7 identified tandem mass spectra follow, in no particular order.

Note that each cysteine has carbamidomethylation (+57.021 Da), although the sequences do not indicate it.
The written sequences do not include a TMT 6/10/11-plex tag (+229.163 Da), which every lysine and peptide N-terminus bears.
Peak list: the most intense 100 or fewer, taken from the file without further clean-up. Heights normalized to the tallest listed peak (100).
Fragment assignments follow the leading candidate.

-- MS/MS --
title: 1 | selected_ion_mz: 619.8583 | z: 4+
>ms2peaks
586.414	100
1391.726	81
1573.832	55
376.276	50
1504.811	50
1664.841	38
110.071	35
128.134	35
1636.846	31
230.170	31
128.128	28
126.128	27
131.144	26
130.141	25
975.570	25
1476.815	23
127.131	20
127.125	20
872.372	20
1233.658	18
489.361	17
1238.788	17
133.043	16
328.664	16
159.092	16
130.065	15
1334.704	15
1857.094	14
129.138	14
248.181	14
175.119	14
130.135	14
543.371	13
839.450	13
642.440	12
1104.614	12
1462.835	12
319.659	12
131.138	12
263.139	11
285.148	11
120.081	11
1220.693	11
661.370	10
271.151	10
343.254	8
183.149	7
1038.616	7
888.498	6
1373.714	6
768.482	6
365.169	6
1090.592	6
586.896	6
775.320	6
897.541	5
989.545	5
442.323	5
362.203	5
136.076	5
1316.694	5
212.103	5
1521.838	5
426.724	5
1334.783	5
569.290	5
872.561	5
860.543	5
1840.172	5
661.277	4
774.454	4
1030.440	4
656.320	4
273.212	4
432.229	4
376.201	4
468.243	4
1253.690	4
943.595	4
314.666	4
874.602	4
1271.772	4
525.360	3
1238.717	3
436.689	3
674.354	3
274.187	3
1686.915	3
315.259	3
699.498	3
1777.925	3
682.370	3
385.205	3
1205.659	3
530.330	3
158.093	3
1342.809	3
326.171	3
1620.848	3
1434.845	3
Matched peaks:
586.414  y3+
1391.726  b8+
376.276  y1+
1504.811  b9+
1664.841  b10+
128.134  reporter
1636.846  a10+
230.170  cleaved tag
128.128  reporter
126.128  reporter
131.144  reporter
130.141  reporter
975.570  b4+
1476.815  a9+
127.131  reporter
127.125  reporter
1233.658  b6+
489.361  y2+
133.043  Imm-C(cam)
1334.704  b7+
129.138  reporter
130.135  reporter
1104.614  b5+
131.138  reporter
1373.714  b8-H2O+
362.203  a1+
1316.694  b7-H2O+
860.543  b3+
1238.717  precursor++
699.498  y4+
1777.925  b11+
1205.659  a6+
Leading candidate: CIKDEETGLCLLPLK
Match confidence: 98%
Lower-ranked matches: -
Precursor mass error: -0.3 ppm; Explained intensity: 58%; From protein: Desmoplakin (DSP, P15924); Position in protein: 2433-2447

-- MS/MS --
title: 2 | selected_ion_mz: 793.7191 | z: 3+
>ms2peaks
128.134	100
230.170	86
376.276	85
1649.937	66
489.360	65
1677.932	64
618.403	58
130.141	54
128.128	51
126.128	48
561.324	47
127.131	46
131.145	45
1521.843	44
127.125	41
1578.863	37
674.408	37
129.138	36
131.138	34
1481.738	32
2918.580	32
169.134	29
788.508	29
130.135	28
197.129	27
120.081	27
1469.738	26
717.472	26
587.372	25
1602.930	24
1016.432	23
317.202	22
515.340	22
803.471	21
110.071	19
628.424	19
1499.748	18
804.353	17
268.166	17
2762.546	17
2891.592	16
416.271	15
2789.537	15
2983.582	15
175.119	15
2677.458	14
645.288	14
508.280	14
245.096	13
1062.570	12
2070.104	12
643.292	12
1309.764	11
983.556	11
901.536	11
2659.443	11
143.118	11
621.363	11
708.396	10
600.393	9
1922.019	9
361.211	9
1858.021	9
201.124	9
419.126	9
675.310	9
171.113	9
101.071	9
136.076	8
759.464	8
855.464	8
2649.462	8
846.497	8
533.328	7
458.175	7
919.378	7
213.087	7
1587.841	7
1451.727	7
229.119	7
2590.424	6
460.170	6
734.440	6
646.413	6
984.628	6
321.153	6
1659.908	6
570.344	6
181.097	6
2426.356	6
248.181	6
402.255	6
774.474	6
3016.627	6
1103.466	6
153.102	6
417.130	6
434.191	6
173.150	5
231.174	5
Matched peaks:
128.134  reporter
230.170  cleaved tag
130.141  reporter
128.128  reporter
126.128  reporter
561.324  b3+
127.131  reporter
131.145  reporter
127.125  reporter
674.408  b4+
129.138  reporter
131.138  reporter
130.135  reporter
120.081  Imm-F
1016.432  y8+
317.202  b1+
804.353  y6+
175.119  y1+
901.536  b6+
675.310  y5+
101.071  Imm-Q
136.076  Imm-Y
533.328  a3+
919.378  y7+
646.413  a4+
321.153  y2-NH3+
1103.466  y9+
231.174  cleaved tag iso1
Leading candidate: SPFLQVFNNSPDESSYYR
Match confidence: 99%
Lower-ranked matches: -
Precursor mass error: -1.1 ppm; Explained intensity: 40%; From protein: Protein transport protein Sec23B (SEC23B, Q15437); Position in protein: 589-606

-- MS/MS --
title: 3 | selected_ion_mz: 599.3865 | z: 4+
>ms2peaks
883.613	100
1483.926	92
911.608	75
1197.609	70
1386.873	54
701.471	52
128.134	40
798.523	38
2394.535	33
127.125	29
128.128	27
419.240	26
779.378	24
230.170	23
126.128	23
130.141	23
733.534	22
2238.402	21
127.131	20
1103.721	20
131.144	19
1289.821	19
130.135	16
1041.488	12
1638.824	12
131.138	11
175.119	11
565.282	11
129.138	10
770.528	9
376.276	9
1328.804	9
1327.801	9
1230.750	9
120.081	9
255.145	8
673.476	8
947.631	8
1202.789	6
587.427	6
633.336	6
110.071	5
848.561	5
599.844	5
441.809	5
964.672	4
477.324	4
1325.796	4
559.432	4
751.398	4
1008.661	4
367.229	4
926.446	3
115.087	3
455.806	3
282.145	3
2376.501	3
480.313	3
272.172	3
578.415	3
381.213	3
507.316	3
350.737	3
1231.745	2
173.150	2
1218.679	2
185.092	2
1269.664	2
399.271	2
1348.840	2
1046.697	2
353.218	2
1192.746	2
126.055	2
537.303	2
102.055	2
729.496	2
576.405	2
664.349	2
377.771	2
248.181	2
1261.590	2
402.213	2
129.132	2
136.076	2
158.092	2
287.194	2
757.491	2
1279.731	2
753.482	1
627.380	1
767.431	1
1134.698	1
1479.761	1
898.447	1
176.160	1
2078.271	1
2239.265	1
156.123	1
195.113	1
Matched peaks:
883.613  a4+
1483.926  y10+
911.608  b4+
1386.873  y9+
701.471  b2+
128.134  reporter
798.523  b3+
2394.535  precursor+
127.125  reporter
128.128  reporter
230.170  cleaved tag
126.128  reporter
130.141  reporter
733.534  y2+
127.131  reporter
1103.721  y6+
131.144  reporter
1289.821  y8+
130.135  reporter
131.138  reporter
129.138  reporter
770.528  a3+
376.276  y1+
673.476  a2+
947.631  y4+
1202.789  y7+
587.427  b1+
848.561  y3+
559.432  a1+
1008.661  b5+
282.145  int PPS
381.213  int PPSV
185.092  int PS
1348.840  b9+
1046.697  y5+
1192.746  b7+
537.303  int PPSVGV
129.132  reporter
195.113  int PP
Leading candidate: KNPLPPSVGVVDKK
Match confidence: 99%
Lower-ranked matches: -
Precursor mass error: -0.5 ppm; Explained intensity: 70%; From protein: SERPINE1 mRNA-binding protein 1 (SERBP1, Q8NC51); Position in protein: 79-92

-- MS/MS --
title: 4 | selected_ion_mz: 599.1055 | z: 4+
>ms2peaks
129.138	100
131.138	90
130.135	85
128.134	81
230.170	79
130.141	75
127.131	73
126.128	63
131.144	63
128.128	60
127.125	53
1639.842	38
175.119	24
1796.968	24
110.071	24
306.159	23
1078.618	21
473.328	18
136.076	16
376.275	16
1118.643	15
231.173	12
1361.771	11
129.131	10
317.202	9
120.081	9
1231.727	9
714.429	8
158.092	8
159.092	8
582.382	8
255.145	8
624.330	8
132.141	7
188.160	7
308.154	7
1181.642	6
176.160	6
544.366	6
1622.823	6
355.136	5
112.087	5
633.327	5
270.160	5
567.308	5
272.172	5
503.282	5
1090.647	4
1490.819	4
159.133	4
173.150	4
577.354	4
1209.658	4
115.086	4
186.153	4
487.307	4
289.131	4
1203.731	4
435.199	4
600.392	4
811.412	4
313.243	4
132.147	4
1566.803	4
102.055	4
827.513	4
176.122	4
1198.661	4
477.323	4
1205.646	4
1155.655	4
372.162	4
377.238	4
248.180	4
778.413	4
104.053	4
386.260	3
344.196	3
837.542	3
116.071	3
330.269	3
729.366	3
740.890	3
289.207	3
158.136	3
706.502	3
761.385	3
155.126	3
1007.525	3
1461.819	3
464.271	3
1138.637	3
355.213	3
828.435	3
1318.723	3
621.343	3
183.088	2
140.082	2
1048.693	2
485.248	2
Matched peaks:
129.138  reporter
131.138  reporter
130.135  reporter
128.134  reporter
230.170  cleaved tag
130.141  reporter
127.131  reporter
126.128  reporter
131.144  reporter
128.128  reporter
127.125  reporter
110.071  Imm-H
473.328  y2+
376.275  y1+
231.173  cleaved tag iso1
129.131  reporter
120.081  Imm-F
132.141  reporter iso1
544.366  y3+
132.147  reporter iso1
377.238  b1+
104.053  Imm-M
837.542  a3+
706.502  a2+
1048.693  y5+
Leading candidate: FKMPDMHFKAPK
Match confidence: 90%
Lower-ranked matches: -
Precursor mass error: -0.2 ppm; Explained intensity: 67%; From protein: Neuroblast differentiation-associated protein AHNAK (AHNAK, Q09666)

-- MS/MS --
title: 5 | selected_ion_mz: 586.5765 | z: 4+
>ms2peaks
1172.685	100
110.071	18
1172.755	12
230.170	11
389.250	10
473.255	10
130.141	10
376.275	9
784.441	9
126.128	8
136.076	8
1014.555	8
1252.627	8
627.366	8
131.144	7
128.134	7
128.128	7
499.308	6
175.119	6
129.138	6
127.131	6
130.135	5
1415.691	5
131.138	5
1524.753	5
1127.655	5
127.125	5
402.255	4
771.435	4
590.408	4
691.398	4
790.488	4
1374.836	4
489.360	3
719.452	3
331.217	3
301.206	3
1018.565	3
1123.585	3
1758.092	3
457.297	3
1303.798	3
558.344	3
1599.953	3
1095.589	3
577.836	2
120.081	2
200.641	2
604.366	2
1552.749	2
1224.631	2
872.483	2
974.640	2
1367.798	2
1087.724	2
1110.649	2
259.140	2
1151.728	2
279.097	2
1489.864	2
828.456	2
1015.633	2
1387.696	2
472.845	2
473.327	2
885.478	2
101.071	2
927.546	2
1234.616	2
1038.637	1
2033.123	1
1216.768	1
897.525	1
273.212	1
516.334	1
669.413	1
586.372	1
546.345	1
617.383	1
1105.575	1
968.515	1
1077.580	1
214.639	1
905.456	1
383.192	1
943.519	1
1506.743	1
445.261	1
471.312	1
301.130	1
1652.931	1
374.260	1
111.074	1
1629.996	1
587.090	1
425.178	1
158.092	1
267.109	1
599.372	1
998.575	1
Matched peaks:
230.170  cleaved tag
130.141  reporter
376.275  y1+
126.128  reporter
136.076  Imm-Y
627.366  b4+
131.144  reporter
128.134  reporter
128.128  reporter
499.308  b3+
129.138  reporter
127.131  reporter
130.135  reporter
131.138  reporter
127.125  reporter
1374.836  y9-CH4SO+
331.217  b1+
1303.798  y8-CH4SO+
974.640  y5-CH4SO+
1367.798  y8+
1087.724  y6-CH4SO+
1151.728  y6+
1489.864  y10-CH4SO+
101.071  Imm-Q
1038.637  y5+
1216.768  y7-CH4SO+
546.345  y3-CH4SO+
617.383  y4-CH4SO+
905.456  b6+
471.312  a3+
1652.931  y11-CH4SO+
599.372  a4+
Leading candidate: TPAQYDASELKASM(+15.99)K
Match confidence: 90%
Lower-ranked matches: -
Precursor mass error: +0.4 ppm; Explained intensity: 31%

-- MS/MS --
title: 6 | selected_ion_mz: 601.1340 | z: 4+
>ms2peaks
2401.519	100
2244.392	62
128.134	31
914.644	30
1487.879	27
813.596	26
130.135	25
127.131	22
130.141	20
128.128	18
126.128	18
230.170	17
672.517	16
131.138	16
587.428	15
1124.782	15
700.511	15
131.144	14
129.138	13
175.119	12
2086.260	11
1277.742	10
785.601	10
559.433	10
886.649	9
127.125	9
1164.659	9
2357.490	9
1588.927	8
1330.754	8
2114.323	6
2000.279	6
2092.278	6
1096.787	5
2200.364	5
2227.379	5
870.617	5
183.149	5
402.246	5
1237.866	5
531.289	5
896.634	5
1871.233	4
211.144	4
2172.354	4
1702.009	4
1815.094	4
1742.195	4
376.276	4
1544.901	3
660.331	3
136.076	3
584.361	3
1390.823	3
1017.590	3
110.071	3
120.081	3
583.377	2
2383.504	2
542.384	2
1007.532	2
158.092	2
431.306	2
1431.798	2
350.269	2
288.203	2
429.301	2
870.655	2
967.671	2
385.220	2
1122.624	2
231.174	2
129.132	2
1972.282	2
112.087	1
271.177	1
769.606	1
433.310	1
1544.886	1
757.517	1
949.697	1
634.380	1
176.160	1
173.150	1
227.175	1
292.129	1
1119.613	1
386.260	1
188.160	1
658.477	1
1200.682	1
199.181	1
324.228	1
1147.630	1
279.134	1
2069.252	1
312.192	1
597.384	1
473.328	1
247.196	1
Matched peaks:
2401.519  precursor+
128.134  reporter
914.644  b4+
1487.879  y10+
813.596  b3+
130.135  reporter
127.131  reporter
130.141  reporter
128.128  reporter
126.128  reporter
230.170  cleaved tag
672.517  a2+
131.138  reporter
587.428  b1+
1124.782  b6+
700.511  b2+
131.144  reporter
129.138  reporter
175.119  y1+
1277.742  y8+
785.601  a3+
559.433  a1+
886.649  a4+
127.125  reporter
1164.659  y7+
1588.927  y11+
2114.323  b12+
2000.279  b11+
1096.787  a6+
183.149  int PI-CO
402.246  y3+
1237.866  b7+
531.289  y4+
896.634  b4-H2O+
1871.233  b10+
211.144  int PI
1702.009  y12+
1815.094  y13+
1742.195  b9+
660.331  y5+
1390.823  y9+
1017.590  y6+
120.081  Imm-F
158.092  y1-NH3+
288.203  y2+
385.220  y3-NH3+
231.174  cleaved tag iso1
129.132  reporter
1972.282  a11+
112.087  Imm-R-NH3
271.177  y2-NH3+
634.380  int FKE
227.175  int IL
199.181  int IL-CO
324.228  int PII
1147.630  y7-NH3+
312.192  int LTP
Leading candidate: KILTPIIFKEENLR
Match confidence: 99%
Lower-ranked matches: -
Precursor mass error: -0.3 ppm; Explained intensity: 78%; From protein: Small ribosomal subunit protein mS22 (MRPS22, P82650); Position in protein: 203-216

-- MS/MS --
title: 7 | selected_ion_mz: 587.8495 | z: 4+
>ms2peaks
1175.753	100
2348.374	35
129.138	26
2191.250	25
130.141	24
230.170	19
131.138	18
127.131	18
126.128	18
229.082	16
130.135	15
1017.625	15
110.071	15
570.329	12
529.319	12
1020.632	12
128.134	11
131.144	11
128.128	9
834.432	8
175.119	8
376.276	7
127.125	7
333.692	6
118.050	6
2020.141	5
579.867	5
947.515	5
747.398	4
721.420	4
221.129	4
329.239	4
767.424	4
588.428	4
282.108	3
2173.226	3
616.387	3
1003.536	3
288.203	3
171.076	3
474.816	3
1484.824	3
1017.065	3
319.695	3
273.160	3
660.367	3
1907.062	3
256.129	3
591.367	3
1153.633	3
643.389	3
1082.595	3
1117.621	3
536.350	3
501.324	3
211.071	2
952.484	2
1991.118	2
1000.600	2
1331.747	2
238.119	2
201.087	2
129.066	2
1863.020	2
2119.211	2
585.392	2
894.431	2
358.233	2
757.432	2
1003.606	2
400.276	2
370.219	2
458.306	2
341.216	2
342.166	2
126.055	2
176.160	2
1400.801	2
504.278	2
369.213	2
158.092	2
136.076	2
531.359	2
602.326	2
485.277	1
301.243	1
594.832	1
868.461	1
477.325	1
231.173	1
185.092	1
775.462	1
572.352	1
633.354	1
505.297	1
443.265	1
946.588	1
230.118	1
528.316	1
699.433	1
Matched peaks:
2348.374  precursor+
129.138  reporter
130.141  reporter
230.170  cleaved tag
131.138  reporter
127.131  reporter
126.128  reporter
130.135  reporter
128.134  reporter
131.144  reporter
128.128  reporter
376.276  y1+
127.125  reporter
2020.141  y13+
329.239  b1+
616.387  b4+
1907.062  y12+
301.243  a1+
231.173  cleaved tag iso1
775.462  y4+
Leading candidate: VISSIEQKTERNEK
Match confidence: 90%
Lower-ranked matches: -
Precursor mass error: +0.4 ppm; Explained intensity: 38%; From protein: 14-3-3 protein beta/alpha (YWHAB, P31946); Position in protein: 63-76

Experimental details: Sample source (organism): Homo sapiens. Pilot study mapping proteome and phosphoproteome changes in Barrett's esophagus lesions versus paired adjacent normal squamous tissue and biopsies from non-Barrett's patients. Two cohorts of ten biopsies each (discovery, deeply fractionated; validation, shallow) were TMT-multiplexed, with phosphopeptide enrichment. The digesting enzyme was trypsin. MS used: Q Exactive HF-X. Where isotope peaks gave a fragment's charge, it was converted to its singly charged m/z.